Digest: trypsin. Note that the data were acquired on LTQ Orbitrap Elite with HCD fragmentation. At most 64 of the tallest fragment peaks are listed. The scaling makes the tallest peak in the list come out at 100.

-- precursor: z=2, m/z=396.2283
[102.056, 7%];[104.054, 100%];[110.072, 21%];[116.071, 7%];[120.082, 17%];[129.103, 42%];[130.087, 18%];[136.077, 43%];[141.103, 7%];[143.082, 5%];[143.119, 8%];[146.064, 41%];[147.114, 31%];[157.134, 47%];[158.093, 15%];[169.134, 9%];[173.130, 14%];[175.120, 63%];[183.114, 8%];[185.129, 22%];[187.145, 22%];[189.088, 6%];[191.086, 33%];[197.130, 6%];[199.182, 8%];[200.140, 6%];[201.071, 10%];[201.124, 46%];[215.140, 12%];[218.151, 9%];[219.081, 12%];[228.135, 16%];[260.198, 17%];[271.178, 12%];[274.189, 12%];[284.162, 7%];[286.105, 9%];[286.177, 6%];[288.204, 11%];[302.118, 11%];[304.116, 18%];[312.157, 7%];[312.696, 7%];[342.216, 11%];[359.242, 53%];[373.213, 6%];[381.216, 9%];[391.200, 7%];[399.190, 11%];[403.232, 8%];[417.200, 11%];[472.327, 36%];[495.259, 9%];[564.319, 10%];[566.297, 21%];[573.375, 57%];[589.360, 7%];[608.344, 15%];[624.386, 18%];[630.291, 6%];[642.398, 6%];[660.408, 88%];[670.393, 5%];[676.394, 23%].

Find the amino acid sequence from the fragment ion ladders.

The precursor appears at m/z 396.2283 with charge 2+; its neutral mass is 790.442 Da.

Stepping through the y ions from the C-terminus, beginning from water plus a proton (19.018):
y1 175.120: +156.102 = R
y2 288.204: +113.084 = L/I
y3 359.242: +71.038 = A
y4 472.327: +113.085 = L/I
y5 573.375: +101.048 = T
y6 660.408: +87.033 = S
Final y -> MH+: 131.04 = M

Sequence matched: MSTIALR (theoretical mass 790.437 Da). These steps cannot tell L from I.

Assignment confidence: 0.99
Peak identities: {"M immonium": 104.054, "y6": 660.408, "y1": 175.120, "y5": 573.375, "y3": 359.242, "internal-IA-CO": 157.134, "y4": 472.327, "a2": 191.086, "internal-TI-CO": 187.145, "internal-IA": 185.129, "y1-NH3": 158.093, "y2-NH3": 271.178, "internal-TI": 215.140, "b2": 219.081, "y3-NH3": 342.216, "b3-H2O": 302.118, "y2": 288.204, "b2-H2O": 201.071, "internal-TI-H2O": 197.130, "internal-STIA": 373.213, "internal-TIA": 286.177, "y6-H2O": 642.398, "internal-ST": 189.088}